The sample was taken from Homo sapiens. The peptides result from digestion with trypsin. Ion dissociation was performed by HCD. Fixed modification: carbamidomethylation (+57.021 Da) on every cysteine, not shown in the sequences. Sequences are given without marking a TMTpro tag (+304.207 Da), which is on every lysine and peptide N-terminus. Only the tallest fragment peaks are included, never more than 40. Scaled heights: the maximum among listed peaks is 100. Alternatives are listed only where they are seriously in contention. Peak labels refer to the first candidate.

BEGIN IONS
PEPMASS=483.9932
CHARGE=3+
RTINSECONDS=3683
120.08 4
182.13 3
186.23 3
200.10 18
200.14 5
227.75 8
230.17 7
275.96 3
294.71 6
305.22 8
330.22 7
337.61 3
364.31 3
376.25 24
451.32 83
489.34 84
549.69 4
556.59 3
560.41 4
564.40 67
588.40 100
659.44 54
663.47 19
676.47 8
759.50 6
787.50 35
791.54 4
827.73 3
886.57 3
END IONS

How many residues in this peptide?
The peptide is 8 residues long.

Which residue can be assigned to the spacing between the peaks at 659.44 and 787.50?
Here the gap is 128.06, a match for glutamine (Q) with its residue mass of 128.06.

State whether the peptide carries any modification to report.
No modification to report.

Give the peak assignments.
451.32 is y1, 564.40 is y2, 663.47 is y3, 376.25 is b1, 489.34 is b2, 588.40 is b3, 659.44 is b4, 787.50 is b5, 886.57 is b6, 560.41 is a3, 759.50 is a5, 200.10 is int AQ, 305.22 is intact tag

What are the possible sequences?
1. ALVAQVIK	very high, 99%

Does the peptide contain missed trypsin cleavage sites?
Zero missed sites.

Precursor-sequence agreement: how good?
The deviation from the calculated m/z of 483.9931 is +0.1 ppm.

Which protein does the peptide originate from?
Bridge-like lipid transfer protein family member 2 (BLTP2, Q14667), residues 2171 to 2178.

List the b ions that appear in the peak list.
b1, b2, b3, b4, b5 and b6.